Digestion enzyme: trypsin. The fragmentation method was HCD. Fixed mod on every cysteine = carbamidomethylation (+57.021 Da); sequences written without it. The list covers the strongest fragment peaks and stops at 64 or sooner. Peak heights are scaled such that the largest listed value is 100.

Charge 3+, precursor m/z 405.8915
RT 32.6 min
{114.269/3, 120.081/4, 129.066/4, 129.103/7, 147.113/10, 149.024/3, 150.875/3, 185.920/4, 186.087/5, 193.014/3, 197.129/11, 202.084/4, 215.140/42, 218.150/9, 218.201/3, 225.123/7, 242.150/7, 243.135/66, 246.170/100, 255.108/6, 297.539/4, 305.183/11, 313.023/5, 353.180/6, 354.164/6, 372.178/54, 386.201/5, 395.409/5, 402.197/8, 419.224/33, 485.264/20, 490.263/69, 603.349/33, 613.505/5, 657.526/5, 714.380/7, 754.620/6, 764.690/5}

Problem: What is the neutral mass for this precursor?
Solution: By the relation M = (m/z − 1.00728) × 3, M is 1214.653 Da.

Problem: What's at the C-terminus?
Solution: Lysine, i.e. K.

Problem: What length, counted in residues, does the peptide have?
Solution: 11 residues in total.

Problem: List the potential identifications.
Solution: LEELQLANSAK
Chance of being right: 0.99
Could also be: none

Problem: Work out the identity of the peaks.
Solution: y1-H2O 129.103; y1 147.113; internal AN 186.087; internal NS 202.084; a2 215.140; y2 218.150; b2-H2O 225.123; internal LQ 242.150; b2 243.135; y3 305.183; b3-H2O 354.164; b3 372.178; y4-NH3 402.197; y4 419.224; b4 485.264; y5 490.263; y6 603.349; y7-NH3 714.380

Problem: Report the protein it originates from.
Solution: Myotubularin (MTM1, Q13496), residues 571 to 581.

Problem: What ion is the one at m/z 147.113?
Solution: It is y1 at m/z 147.113: the last residue (K), charge 1+.

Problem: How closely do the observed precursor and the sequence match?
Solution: The expected m/z is 405.8908, making the error +1.6 ppm.